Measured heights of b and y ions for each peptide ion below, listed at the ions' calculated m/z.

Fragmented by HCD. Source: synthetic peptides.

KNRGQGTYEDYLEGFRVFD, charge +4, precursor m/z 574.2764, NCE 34
(134.045,1700) [y1]; (281.113,600) [y2]; (371.701,300) [b7(2+)]; (453.233,1100) [b8(2+)]; (517.754,1400) [b9(2+)]; (536.283,500) [y4]; (575.268,10000) [b10(2+)]; (584.326,200) [b5]; (638.975,800) [b16(3+)]; (641.348,200) [b6];
(656.799,4700) [b11(2+)]; (671.997,200) [b17(3+)]; (683.351,700) [y5]; (713.341,900) [b12(2+)]; (740.373,4500) [y6]; (742.395,500) [b7]; (869.415,3501) [y7]; (905.459,100) [b8]; (982.499,400) [y8]; (1149.528,400) [b10]

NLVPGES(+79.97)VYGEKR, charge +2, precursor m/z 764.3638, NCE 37
(175.119,7798) [y1]; (228.134,10000) [b2]; (303.214,3701) [y2]; (327.203,5601) [b3]; (489.278,2300) [y4]; (601.266,1600) [y10(2+)]; (652.341,4500) [y5]; (751.410,1801) [y6]; (1201.525,1300) [y10]

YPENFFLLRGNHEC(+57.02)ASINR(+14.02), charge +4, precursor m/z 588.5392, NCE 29
(189.135,400) [y1]; (261.123,1100) [b2]; (303.178,500) [y2]; (367.684,300) [y6(2+)]; (390.166,300) [b3]; (416.262,500) [y3]; (432.206,400) [y7(2+)]; (480.909,300) [y12(3+)]; (496.918,300) [b12(3+)]; (500.735,400) [y8(2+)];
(503.294,1700) [y4]; (504.209,100) [b4]; (518.604,400) [y13(3+)]; (539.932,500) [b13(3+)]; (567.627,600) [y14(3+)]; (574.331,2000) [y5]; (593.275,500) [b14(3+)]; (616.649,1100) [y15(3+)]; (654.664,3401) [y16(3+)]; (664.318,500) [y11(2+)];
(676.343,200) [b11(2+)]; (697.678,6802) [y17(3+)]; (720.860,900) [y12(2+)]; (730.029,10000) [y18(3+)]; (734.361,2500) [y6]; (744.873,600) [b12(2+)]; (777.402,1100) [y13(2+)]; (850.936,1899) [y14(2+)]; (863.404,800) [y7]; (924.470,800) [y15(2+)];
(981.492,1300) [y16(2+)]; (1046.013,500) [y17(2+)]

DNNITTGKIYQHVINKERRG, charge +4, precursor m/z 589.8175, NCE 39
(130.085,1200) [y3(3+)]; (194.624,900) [y3(2+)]; (230.077,5601) [b2]; (232.140,600) [y2]; (344.120,2100) [b3]; (370.216,300) [y9(3+)]; (388.242,1400) [y3]; (436.757,900) [y7(2+)]; (467.257,300) [y11(3+)]; (486.291,1700) [y8(2+)];
(547.650,500) [y13(3+)]; (554.820,3799) [y9(2+)]; (566.657,600) [y14(3+)]; (600.339,1300) [y15(3+)]; (618.850,2400) [y10(2+)]; (634.022,1400) [y16(3+)]; (700.381,10000) [y11(2+)]; (756.923,7402) [y12(2+)]; (820.971,1200) [y13(2+)]; (849.482,4600) [y14(2+)];
(872.506,800) [y7]; (900.005,2000) [y15(2+)]; (950.529,1400) [y16(2+)]; (1108.633,400) [y9]

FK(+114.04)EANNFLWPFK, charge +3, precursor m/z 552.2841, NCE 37
(147.113,1700) [y1]; (294.181,2500) [y2]; (390.214,600) [b2]; (391.234,10000) [y3]; (409.693,200) [b6(2+)]; (483.227,100) [b7(2+)]; (519.256,800) [b3]; (577.313,3799) [y4]; (590.293,800) [b4]; (690.397,1899) [y5];
(704.336,1200) [b5]; (818.379,1500) [b6]; (837.466,500) [y6]; (965.448,300) [b7]

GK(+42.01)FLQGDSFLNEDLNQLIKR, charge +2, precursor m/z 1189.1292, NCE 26
(175.119,3899) [y1]; (228.134,6299) [b2]; (303.214,3000) [y2]; (375.203,10000) [b3]; (416.298,2100) [y3]; (488.287,3501) [b4]; (529.382,1700) [y4]; (616.345,1700) [b5]; (657.441,1200) [y5]; (673.367,700) [b6];
(771.484,2000) [y6]; (788.394,1899) [b7]; (795.436,1000) [y13(2+)]; (852.949,300) [y14(2+)]; (875.426,800) [b8]; (881.460,1700) [y15(2+)]; (884.568,4800) [y7]; (945.489,2900) [y16(2+)]; (999.595,3000) [y8]; (1002.031,4700) [y17(2+)];
(1022.494,1000) [b9]; (1075.566,6001) [y18(2+)]; (1128.637,2500) [y9]; (1135.578,1000) [b10]; (1160.618,700) [y19(2+)]; (1242.680,5801) [y10]; (1249.621,300) [b11]; (1355.764,4099) [y11]; (1378.664,500) [b12]; (1493.691,1100) [b13];
(1502.833,1899) [y12]; (1589.865,4299) [y13]; (1704.891,1100) [y14]; (1761.913,5200) [y15]; (1889.972,1500) [y16]

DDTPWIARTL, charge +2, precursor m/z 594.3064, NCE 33
(132.102,200) [y1]; (231.061,3501) [b2]; (233.150,400) [y2]; (332.109,1100) [b3]; (380.229,300) [y6(2+)]; (389.251,1100) [y3]; (428.756,10000) [y7(2+)]; (429.162,100) [b4]; (460.288,4800) [y4]; (479.279,700) [y8(2+)];
(573.372,5898) [y5]; (615.241,200) [b5]; (759.451,3799) [y6]; (856.504,6602) [y7]; (955.463,200) [b8]; (957.552,200) [y8]

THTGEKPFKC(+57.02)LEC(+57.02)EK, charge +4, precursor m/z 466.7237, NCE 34
(147.113,3201) [y1]; (239.114,10000) [b2]; (276.155,1300) [y2]; (339.660,300) [y5(2+)]; (340.162,1500) [b3]; (396.194,300) [b10(3+)]; (397.183,1100) [b4]; (404.191,3999) [y9(3+)]; (419.675,600) [y6(2+)]; (436.186,4199) [y3];
(446.890,200) [y10(3+)]; (483.723,2000) [y7(2+)]; (508.911,300) [y12(3+)]; (526.226,1801) [b5]; (542.594,1500) [y13(3+)]; (557.257,2500) [y8(2+)]; (565.229,2800) [y4]; (573.261,300) [b14(3+)]; (588.280,700) [y14(3+)]; (605.783,7100) [y9(2+)];
(650.329,1100) [b11(2+)]; (654.321,700) [b6]; (669.831,500) [y10(2+)]; (678.313,2600) [y5]; (751.373,400) [b7]; (762.863,800) [y12(2+)]; (838.343,3999) [y6]; (966.438,2300) [y7]; (1113.507,800) [y8]; (1210.559,500) [y9]

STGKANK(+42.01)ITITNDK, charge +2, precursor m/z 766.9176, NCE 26
(147.113,1700) [y1]; (262.140,1100) [y2]; (374.203,1000) [b4]; (376.183,1801) [y3]; (445.241,3000) [b5]; (477.230,10000) [y4]; (590.314,1300) [y5]; (644.367,3201) [y11(2+)]; (672.878,7598) [y12(2+)]; (691.362,7700) [y6];
(723.402,1200) [y13(2+)]; (729.389,1899) [b7]; (804.446,3501) [y7]; (842.473,4399) [b8]; (943.521,1500) [b9]; (1056.605,3401) [b10]; (1088.595,6499) [y9]; (1159.632,8901) [y10]; (1386.722,1400) [b13]

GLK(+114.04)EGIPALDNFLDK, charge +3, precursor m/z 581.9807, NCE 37
(147.113,2100) [y1]; (171.113,1000) [b2]; (262.140,4500) [y2]; (300.161,400) [b5(2+)]; (375.224,3101) [y3]; (376.185,300) [y6(2+)]; (413.251,2800) [b3]; (468.245,300) [y8(2+)]; (516.772,6001) [y9(2+)]; (522.292,2100) [y4];
(542.293,6299) [b4]; (599.315,2800) [b5]; (636.335,4500) [y5]; (712.399,5601) [b6]; (751.362,6899) [y6]; (864.446,10000) [y7]; (880.489,900) [b8]; (935.483,9302) [y8]; (1032.536,6099) [y9]